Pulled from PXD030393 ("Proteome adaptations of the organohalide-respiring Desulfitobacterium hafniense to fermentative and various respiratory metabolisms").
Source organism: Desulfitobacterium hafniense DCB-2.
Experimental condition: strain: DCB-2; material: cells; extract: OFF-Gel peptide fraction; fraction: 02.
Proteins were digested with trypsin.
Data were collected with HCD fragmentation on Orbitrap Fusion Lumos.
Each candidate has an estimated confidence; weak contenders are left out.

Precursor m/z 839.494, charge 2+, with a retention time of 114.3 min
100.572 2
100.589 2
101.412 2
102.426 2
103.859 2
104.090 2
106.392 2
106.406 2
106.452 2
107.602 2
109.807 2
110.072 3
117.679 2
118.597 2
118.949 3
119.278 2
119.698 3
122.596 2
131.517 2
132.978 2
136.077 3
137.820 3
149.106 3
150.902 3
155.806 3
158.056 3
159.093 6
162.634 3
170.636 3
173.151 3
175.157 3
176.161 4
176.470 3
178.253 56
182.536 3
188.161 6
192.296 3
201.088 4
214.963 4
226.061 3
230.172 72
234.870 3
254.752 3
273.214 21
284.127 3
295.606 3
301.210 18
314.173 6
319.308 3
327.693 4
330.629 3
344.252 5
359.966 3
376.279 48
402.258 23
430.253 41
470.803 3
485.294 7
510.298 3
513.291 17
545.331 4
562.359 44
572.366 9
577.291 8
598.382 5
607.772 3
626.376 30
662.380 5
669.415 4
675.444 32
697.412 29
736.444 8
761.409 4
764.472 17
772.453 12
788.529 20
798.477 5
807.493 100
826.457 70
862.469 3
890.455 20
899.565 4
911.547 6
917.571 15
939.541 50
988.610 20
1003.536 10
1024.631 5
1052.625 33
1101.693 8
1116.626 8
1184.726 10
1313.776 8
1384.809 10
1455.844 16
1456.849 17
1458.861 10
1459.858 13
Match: [TMT6plex]-AEM[Oxidation]LAEILWK[TMT6plex]
Confidence in the match: 99%
Mods: a TMT 6/10/11-plex tag on the N-terminus, oxidation on M3 and a TMT 6/10/11-plex tag on K10 | Molecular formula: C72[13C]8H130N14[15N]2O20S | Monoisotopic mass: 1676.9577 Da | Matched intensity: 69% | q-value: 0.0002 | Measured neutral mass: 1676.973 Da
Matched peaks:
376.279  y1
562.359  y2
675.444  y3
788.529  y4
917.571  y5
988.610  y6
1101.693  y7
301.210  b1
430.253  b2
577.291  b3
761.409  b5
890.455  b6
1003.536  b7
1116.626  b8
545.331  y2-NH3
899.565  y5-H2O
1184.726  y8-CH4SO
1313.776  y9-CH4SO
513.291  b3-CH4SO
626.376  b4-CH4SO
697.412  b5-CH4SO
826.457  b6-CH4SO
939.541  b7-CH4SO
1052.625  b8-CH4SO
273.214  a1
402.258  a2
807.493  precursor-CH4SO^2
314.173  internal LAE
159.093  immonium W
230.172  cleaved tag